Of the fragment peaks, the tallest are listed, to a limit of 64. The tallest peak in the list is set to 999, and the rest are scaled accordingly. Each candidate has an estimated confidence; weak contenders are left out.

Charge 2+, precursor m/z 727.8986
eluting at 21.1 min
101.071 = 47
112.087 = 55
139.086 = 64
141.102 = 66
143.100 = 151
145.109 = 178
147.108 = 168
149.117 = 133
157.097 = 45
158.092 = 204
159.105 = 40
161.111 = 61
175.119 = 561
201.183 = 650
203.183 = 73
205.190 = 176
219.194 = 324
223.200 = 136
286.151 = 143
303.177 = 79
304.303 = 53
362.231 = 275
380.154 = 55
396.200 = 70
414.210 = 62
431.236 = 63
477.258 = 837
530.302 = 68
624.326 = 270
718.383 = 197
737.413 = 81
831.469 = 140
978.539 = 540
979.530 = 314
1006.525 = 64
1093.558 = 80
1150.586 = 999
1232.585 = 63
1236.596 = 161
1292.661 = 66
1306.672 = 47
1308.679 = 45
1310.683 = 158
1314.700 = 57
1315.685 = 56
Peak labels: 175.119 y1; 303.177 y2; 431.236 y3; 530.302 y4; 718.383 y6; 831.469 y7; 978.539 y8; 1093.558 y9; 362.231 b1; 477.258 b2; 624.326 b3; 737.413 b4; 158.092 y1-NH3; 286.151 y2-NH3; 414.210 y3-NH3; 101.071 Imm-Q; 112.087 Imm-R-NH3
Best match: [iTRAQ8plex]-GDFISTVQQR, probability 0.99
Modified residues: an iTRAQ 8-plex tag on the N-terminus
Calculated mass: 1453.7832 Da
Error: -0.4 ppm
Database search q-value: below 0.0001
Measured neutral mass: 1453.783 Da

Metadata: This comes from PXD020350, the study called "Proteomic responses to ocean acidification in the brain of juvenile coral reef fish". Species of origin: Acanthochromis polyacanthus. Whole brain proteins from AllPrep flow-through, acetone precipitated, urea lysis, trypsin digestion, Sep-Pak desalting, iTRAQ 8-plex labelling of pooled samples, SCX fractionation into 15 fractions, nanoLC-MS/MS on Q Exactive HF, positive mode, top-10 HCD, three technical replicates. Experimental condition: material: whole brain; time: juvenile, 5 weeks old; extract: protein, tryptic peptides, SCX fractionated; mixed channels: control and elevated CO2 (short-term, long-term, inter-generational) for sensitive and tolerant parental phenotypes. Proteolysis was carried out with trypsin. Which instrument? Q Exactive HF.